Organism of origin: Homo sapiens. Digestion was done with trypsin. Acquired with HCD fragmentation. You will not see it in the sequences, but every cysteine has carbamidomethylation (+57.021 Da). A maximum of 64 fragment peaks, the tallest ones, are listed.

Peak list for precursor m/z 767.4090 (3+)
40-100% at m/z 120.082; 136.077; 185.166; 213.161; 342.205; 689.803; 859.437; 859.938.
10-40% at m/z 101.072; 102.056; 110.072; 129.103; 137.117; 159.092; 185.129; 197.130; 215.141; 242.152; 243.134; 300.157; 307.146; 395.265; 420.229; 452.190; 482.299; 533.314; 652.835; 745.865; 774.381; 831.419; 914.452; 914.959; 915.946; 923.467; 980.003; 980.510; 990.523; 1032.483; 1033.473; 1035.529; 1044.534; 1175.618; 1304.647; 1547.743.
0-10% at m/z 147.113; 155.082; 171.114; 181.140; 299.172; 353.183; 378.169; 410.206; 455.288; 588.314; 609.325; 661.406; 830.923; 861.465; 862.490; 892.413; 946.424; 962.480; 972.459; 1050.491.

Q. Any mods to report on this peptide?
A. No, none to report.

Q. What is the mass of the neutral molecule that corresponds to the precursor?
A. Taking the proton mass 1.00728 off the m/z and then multiplying by 3 gives 2299.205 Da.

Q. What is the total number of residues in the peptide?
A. Residue count: 20.

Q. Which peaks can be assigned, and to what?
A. 147.11 y1 | 307.15 y2 | 420.23 y3 | 533.31 y4 | 661.41 y5 | 990.52 y8 | 1175.62 y10 | 588.31 y10++ | 1304.65 y11 | 652.84 y11++ | 745.87 y12++ | 1547.74 y13 | 774.38 y13++ | 830.92 y14++ | 859.44 y15++ | 923.47 y16++ | 980.00 y17++ | 1044.53 y18++ | 213.16 b2 | 342.21 b3 | 455.29 b4 | 129.10 y1-H2O | 914.45 y16-H2O++ | 914.96 y16-NH3++ | 1035.53 y18-H2O++ | 185.17 a2 | 171.11 GL internal | 215.14 LE-CO internal | 242.15 LQ internal | 243.13 LE internal | 299.17 LQG internal | 101.07 Q immonium | 102.06 E immonium | 159.09 W immonium | 831.42 y14++ isotope | 859.94 y15++ isotope | 980.51 y17++ isotope

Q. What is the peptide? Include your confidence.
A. VLELQGLGWEGQEAEKILCK (0.99)

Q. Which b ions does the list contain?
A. b2, b3 and b4.

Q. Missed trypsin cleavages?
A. Count: 1. Location: after K16.

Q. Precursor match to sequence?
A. The calculated value is m/z 767.4033, and the resulting error is +7.4 ppm.